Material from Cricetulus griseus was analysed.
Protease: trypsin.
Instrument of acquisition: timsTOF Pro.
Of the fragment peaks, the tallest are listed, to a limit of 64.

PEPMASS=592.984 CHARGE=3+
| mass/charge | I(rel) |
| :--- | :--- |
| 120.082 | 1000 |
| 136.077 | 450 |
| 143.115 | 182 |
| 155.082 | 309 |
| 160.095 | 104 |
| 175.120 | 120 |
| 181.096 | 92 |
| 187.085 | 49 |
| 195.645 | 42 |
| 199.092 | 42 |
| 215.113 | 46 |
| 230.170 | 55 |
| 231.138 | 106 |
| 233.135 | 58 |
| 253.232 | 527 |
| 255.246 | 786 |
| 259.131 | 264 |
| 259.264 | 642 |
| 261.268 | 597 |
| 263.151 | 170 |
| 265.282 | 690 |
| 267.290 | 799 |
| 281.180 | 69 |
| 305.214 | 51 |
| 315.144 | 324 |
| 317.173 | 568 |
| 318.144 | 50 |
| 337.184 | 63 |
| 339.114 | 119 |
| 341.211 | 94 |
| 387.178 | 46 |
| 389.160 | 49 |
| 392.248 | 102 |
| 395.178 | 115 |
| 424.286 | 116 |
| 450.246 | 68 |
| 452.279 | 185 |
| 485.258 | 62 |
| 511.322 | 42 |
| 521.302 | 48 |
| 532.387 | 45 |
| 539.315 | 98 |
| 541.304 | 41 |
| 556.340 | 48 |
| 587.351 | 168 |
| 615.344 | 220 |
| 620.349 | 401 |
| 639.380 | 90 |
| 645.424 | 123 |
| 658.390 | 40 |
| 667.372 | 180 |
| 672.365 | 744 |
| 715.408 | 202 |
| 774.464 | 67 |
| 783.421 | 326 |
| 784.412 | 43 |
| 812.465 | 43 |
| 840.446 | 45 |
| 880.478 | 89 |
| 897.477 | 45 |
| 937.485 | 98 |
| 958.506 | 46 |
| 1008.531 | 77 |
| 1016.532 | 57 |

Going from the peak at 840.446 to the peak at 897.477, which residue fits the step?
Peak-to-peak difference 57.031; matches glycine (G), residue mass 57.021.

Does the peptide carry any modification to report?
Yes, a TMTpro tag on the N-terminus.

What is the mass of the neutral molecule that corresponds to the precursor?
The neutral mass is 1775.930 Da, from (m/z − 1.00728) × 3.

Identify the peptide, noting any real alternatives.
(tmtpro)-FYGPAGPYGIFAGR
Match confidence: 0.99

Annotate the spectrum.
| m/z | ion |
|---|---|
| 120.082 | imm. F |
| 672.365 | b3 |
| 136.077 | imm. Y |
| 620.349 | y6 |
| 783.421 | y7 |
| 615.344 | b2 |
| 452.279 | b1 |
| 587.351 | a2 |
| 175.120 | y1 |
| 424.286 | a1 |
| 937.485 | y9 |
| 880.478 | y8 |
| 1008.531 | y10 |
| 450.246 | y4 |
| 305.214 | cleaved tag |
| 318.144 | YGP internal |
| 215.113 | y2-NH3 |
| 840.446 | b5 |
| 897.477 | b6 |
| 812.465 | a5 |